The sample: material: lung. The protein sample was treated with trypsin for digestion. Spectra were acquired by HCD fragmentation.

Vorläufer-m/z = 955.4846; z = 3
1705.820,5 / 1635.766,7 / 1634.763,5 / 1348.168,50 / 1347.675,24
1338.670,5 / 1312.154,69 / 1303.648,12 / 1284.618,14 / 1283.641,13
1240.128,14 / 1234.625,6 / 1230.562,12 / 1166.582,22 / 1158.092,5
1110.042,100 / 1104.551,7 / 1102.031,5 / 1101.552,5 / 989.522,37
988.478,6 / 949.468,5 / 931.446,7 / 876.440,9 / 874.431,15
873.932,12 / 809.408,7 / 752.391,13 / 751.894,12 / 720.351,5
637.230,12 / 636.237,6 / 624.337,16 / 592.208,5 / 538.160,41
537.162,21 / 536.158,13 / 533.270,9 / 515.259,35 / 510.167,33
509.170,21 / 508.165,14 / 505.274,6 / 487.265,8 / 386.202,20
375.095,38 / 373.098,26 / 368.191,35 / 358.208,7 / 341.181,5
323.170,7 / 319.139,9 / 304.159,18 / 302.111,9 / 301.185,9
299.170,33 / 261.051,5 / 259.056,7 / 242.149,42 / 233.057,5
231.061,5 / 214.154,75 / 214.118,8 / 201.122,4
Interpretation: (cam)-IAGSFLPFLDEDRLEDLGVSSLEER - 85%; other - 15%
Modified residues: carbamidomethylation on the N-terminus
Formula: C126H198N32O44
Explained intensity: 65%
Cleavages seen: 15 of 24
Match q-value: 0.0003
Order not fixed by the main ion series: P7-L9, R13-E15, G18-V19, S20-E23, E24-R25
Fragment annotation:
* 201.122 = internal-SL
* 214.154 = a2
* 242.149 = b2
* 299.170 = b3
* 304.159 = y2
* 358.208 = a4
* 368.191 = b4-H2O
* 386.202 = b4
* 505.274 = a5
* 515.259 = b5-H2O
* 533.270 = b5
* 720.351 = y6
* 751.894 = y13++
* 752.391 = y13++ M+1
* 809.408 = y14++
* 873.932 = y15++
* 874.431 = y15++ M+1
* 876.440 = y8
* 931.446 = y16++
* 949.468 = precursor-H2O+++
* 989.522 = y9
* 1104.551 = y10
* 1110.042 = y19++
* 1158.092 = y20-NH3++
* 1166.582 = y20++
* 1240.128 = y21++
* 1283.641 = y22++
* 1303.648 = y23-NH3++
* 1312.154 = y23++
* 1338.670 = y24-H2O++
* 1347.675 = y24++
* 1348.168 = y24++ M+1